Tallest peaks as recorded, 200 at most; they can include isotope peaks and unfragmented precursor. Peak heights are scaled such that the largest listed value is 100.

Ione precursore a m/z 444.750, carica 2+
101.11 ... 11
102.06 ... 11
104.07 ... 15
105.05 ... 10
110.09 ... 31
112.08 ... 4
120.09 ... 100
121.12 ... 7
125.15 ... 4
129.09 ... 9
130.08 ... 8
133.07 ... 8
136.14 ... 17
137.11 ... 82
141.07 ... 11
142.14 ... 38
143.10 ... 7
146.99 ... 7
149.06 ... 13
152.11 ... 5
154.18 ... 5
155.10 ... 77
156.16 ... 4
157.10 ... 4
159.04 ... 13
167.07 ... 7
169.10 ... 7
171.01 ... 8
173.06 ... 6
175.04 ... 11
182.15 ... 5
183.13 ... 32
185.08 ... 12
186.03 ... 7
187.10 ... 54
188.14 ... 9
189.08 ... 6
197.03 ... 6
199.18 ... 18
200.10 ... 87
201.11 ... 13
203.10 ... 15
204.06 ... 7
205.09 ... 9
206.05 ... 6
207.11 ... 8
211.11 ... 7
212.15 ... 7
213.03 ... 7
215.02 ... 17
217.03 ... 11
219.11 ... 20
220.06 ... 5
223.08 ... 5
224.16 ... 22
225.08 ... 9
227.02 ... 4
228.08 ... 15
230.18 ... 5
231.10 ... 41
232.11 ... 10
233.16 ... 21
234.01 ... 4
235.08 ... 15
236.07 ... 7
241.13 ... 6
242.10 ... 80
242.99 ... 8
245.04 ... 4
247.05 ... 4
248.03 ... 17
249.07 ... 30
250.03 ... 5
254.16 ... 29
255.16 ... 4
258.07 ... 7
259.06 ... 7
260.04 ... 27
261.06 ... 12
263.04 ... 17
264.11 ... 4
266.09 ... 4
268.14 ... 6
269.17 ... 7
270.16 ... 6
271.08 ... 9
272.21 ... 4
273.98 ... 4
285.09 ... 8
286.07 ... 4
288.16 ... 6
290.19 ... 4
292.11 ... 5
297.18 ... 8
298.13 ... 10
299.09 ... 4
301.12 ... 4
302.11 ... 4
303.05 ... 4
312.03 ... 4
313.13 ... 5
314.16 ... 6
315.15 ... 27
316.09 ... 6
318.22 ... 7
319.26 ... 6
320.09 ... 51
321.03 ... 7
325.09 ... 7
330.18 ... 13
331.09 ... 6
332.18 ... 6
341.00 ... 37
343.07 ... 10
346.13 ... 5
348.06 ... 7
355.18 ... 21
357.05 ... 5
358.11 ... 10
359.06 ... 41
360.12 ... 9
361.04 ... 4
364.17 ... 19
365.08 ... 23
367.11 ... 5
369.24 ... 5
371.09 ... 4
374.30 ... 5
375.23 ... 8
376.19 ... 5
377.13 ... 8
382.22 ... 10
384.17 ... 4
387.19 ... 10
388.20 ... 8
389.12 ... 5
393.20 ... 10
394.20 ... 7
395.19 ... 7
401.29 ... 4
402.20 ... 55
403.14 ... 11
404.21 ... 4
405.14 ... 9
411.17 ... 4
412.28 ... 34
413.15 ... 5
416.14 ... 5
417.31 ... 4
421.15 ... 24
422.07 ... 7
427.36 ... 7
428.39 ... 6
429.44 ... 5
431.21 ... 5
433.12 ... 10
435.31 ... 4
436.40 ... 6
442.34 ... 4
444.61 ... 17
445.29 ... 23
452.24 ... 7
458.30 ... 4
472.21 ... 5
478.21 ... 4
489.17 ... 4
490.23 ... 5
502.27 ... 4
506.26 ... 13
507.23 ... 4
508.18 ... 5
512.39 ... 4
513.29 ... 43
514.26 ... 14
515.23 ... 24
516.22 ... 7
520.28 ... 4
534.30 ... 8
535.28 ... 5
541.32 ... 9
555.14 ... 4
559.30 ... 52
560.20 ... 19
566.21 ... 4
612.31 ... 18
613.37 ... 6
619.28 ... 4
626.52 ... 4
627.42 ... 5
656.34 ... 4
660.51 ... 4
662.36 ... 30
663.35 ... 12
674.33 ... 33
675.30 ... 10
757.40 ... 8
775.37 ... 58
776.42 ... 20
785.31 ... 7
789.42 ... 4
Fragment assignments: 155.10 [y1 +K(+8)], 242.10 [y2 +S], 355.18 [y3 +L], 412.28 [y4 +G], 559.30 [y5 +F], 674.33 [y6 +D], 775.37 [y7 +T], 215.02 [b2 +IT], 330.18 [b3 +D], 534.30 [b5 +FG], 137.11 [y1-H2O], 224.16 [y2-H2O], 541.32 [y5-H2O], 656.34 [y6-H2O], 757.40 [y7-H2O], 187.10 [a2], 302.11 [a3], 120.09 [F immonium], 413.15 [y4 iso1], 560.20 [y5 iso1], 675.30 [y6 iso1], 776.42 [y7 iso1]
ID: ITDFGLSK(+8)
ID confidence: 50%
Not ruled out: LTDFGLSK(+8) (prob. 50%)
Leucine and isoleucine cannot be told apart here.

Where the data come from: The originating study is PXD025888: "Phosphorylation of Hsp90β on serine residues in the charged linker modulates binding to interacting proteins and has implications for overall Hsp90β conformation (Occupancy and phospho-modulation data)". The sample was sourced from Homo sapiens. Tandem mass spectra were obtained on Orbitrap Fusion. MS2 resolution: low (0.5 m/z tolerance).